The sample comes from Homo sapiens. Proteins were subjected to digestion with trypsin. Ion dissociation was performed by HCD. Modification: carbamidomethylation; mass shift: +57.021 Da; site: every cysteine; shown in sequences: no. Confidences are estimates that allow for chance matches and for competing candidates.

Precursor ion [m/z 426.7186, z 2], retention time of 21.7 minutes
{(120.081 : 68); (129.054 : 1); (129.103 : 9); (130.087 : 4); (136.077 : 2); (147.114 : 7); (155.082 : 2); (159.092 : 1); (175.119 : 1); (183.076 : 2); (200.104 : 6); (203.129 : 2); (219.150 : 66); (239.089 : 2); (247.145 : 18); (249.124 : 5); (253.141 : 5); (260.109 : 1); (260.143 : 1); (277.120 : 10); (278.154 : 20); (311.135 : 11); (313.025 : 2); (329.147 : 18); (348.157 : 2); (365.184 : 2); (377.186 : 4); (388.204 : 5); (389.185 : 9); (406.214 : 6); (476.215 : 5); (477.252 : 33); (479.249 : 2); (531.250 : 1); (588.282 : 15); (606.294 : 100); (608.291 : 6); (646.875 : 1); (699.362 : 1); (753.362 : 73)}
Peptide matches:
1. VFQ[Deamidated]AQMK (high)
Modifications: deamidation on Q3 | Elemental formula: C38H61N9O11S | Theoretical neutral mass: 851.4211 Da | Precursor mass error: +1.8 ppm | Intensity explained: 89% | Bond coverage: 6 of 6 | Protein's organism: Homo sapiens | Observed mass: 851.423 Da | Stretches of unproven order: none
Peak labels:
{(120.081 : 68) "F immonium"; (129.054 : 1) "unassigned"; (129.103 : 9) "y1-H2O"; (130.087 : 4) "y1-NH3"; (136.077 : 2) "unassigned"; (147.114 : 7) "y1"; (155.082 : 2) "unassigned"; (159.092 : 1) "unassigned"; (175.119 : 1) "unassigned"; (183.076 : 2) "unassigned"; (200.104 : 6) "AQ internal"; (203.129 : 2) "unassigned"; (219.150 : 66) "a2"; (239.089 : 2) "unassigned"; (247.145 : 18) "b2"; (249.124 : 5) "FQ[Deamidated]-CO internal"; (253.141 : 5) "unassigned"; (260.109 : 1) "QM internal"; (260.143 : 1) "y2-H2O"; (277.120 : 10) "FQ[Deamidated] internal"; (278.154 : 20) "y2"; (311.135 : 11) "unassigned"; (313.025 : 2) "unassigned"; (329.147 : 18) "Q[Deamidated]AQ internal"; (348.157 : 2) "FQ[Deamidated]A internal"; (365.184 : 2) "unassigned"; (377.186 : 4) "y6++"; (388.204 : 5) "y3-H2O"; (389.185 : 9) "y3-NH3"; (406.214 : 6) "y3"; (476.215 : 5) "FQ[Deamidated]AQ internal"; (477.252 : 33) "y4"; (479.249 : 2) "unassigned"; (531.250 : 1) "unassigned"; (588.282 : 15) "unassigned"; (606.294 : 100) "y5"; (608.291 : 6) "unassigned"; (646.875 : 1) "unassigned"; (699.362 : 1) "unassigned"; (753.362 : 73) "y6"}